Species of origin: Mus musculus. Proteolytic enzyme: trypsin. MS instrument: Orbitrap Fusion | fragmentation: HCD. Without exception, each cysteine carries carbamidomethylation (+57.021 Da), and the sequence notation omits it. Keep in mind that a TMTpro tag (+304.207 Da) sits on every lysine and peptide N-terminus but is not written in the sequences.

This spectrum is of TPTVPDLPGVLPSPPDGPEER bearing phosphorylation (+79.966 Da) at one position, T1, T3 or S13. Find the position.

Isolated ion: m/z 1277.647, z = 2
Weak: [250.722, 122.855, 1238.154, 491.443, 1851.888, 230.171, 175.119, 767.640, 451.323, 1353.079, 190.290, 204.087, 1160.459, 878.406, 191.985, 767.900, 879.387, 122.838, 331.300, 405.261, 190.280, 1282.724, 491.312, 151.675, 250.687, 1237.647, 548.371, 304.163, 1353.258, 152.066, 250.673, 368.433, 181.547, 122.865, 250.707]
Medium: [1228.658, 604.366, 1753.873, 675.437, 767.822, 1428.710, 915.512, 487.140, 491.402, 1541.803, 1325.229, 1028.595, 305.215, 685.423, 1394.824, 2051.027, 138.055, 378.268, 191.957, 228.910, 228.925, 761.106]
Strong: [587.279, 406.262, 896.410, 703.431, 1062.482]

The peptide is TPTVPDLPGVLPS[Phospho]PPDGPEER, with the modification on S13. The assignment to S13 agrees with b3 at 604.366, b4 at 703.431 and b6 at 915.512, while the assignment to T3 does not. It is S13, and not T1, that fits b1 at 406.262, b3 at 604.366 and b4 at 703.431.

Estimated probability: 99%
Fragment assignments: 175.119 y1, 304.163 y2, 305.215 tag ion, 378.268 a1, 406.262 b1, 587.279 y5, 604.366 b3, 675.437 a4, 685.423 b4-H2O, 703.431 b4, 878.406 y8-H2O, 879.387 y8-NH3, 896.410 y8, 915.512 b6, 1028.595 b7, 1062.482 y10-H3PO4, 1160.459 y10, 1228.658 parent-H3PO4²⁺, 1394.824 b11, 1428.710 y14-H3PO4, 1541.803 y15-H3PO4, 1753.873 y17-H3PO4